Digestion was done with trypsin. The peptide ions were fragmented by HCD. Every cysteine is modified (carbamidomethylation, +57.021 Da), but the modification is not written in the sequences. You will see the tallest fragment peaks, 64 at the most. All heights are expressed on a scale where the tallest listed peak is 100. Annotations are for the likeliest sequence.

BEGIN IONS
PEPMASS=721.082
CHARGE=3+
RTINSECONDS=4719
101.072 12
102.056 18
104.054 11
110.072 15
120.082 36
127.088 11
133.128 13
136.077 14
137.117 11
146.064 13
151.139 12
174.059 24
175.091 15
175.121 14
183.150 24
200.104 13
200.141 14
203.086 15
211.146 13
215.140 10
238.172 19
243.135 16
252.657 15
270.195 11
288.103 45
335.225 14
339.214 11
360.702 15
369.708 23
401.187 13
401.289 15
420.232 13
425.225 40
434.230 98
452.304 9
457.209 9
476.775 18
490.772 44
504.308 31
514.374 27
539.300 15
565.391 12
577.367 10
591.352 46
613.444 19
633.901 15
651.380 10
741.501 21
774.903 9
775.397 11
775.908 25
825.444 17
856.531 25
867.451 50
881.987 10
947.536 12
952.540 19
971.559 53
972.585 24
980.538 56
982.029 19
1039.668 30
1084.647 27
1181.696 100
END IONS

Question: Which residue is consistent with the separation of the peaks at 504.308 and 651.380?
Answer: The spacing of 147.072 matches phenylalanine (F), whose residue mass is 147.068.

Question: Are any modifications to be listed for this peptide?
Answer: The answer is no.

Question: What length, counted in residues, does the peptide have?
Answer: Number of residues: 18.

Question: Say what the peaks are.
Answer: 101.072 [Imm-Q], 102.056 [Imm-E], 110.072 [Imm-H], 120.082 [Imm-F], 127.088 [b2-NH3²⁺], 175.121 [y1], 183.150 [internal IP-CO], 211.146 [internal IP], 215.140 [internal EL-CO], 243.135 [internal EL], 252.657 [b4²⁺], 270.195 [b2], 360.702 [b6-H2O²⁺], 369.708 [b6²⁺], 401.289 [y3], 425.225 [b7-H2O²⁺], 434.230 [b7²⁺], 490.772 [b8²⁺], 504.308 [b4], 514.374 [y4], 539.300 [b9²⁺], 591.352 [y10²⁺], 613.444 [y5], 651.380 [b5], 741.501 [y6], 774.903 [b13²⁺], 856.531 [y7], 867.451 [b7], 952.540 [a8], 971.559 [y8], 980.538 [b8], 1084.647 [y9], 1181.696 [y10]

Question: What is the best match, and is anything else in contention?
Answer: RIPHFSELPLDDQVILLR [99%]

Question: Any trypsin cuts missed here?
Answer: The enzyme failed to cut after R1, giving a count of 1.

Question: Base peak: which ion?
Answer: The signal at m/z 1181.696 is annotated y10: the last 10 residues (PLDDQVILLR), charge 1+.

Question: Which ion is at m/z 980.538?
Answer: m/z 980.538 represents b8, namely the first 8 residues (RIPHFSEL), charge 1+.